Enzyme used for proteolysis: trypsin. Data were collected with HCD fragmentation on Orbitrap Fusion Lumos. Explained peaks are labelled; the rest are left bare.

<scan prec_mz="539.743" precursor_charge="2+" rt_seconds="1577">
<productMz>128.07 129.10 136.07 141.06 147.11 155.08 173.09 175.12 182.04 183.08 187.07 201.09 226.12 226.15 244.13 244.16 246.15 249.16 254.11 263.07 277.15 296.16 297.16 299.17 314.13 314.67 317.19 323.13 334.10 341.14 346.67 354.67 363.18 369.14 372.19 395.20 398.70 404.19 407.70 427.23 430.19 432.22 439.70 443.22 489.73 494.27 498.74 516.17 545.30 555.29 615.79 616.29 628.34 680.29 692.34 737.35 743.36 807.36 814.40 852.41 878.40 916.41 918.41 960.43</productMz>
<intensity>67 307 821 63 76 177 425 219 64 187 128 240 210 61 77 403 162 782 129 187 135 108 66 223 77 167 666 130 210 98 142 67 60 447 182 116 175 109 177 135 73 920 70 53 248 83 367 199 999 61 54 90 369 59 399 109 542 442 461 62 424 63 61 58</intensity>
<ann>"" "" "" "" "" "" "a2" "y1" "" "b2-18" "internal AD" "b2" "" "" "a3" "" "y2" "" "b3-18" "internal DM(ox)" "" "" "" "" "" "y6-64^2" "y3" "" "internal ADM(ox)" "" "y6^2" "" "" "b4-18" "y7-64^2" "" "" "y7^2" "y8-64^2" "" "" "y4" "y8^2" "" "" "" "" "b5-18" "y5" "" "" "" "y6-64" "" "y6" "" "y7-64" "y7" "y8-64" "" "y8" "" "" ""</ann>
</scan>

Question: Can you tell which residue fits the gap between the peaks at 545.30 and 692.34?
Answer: The step is 147.04; methionine (M) with oxidation has residue mass 147.04 and matches it.

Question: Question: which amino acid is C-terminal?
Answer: Arginine, symbol R.

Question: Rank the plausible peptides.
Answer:
#1 EAADM(ox)LDAAR: 0.99

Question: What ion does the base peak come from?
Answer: Ion y5 is the peak at m/z 545.30: the last 5 residues (LDAAR), charge 1+.

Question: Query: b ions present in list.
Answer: b2.

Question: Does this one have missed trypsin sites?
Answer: No missed sites.

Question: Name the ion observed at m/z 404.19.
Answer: That's y7^2 at m/z 404.19, in other words the last 7 residues (DMLDAAR), charge 2+.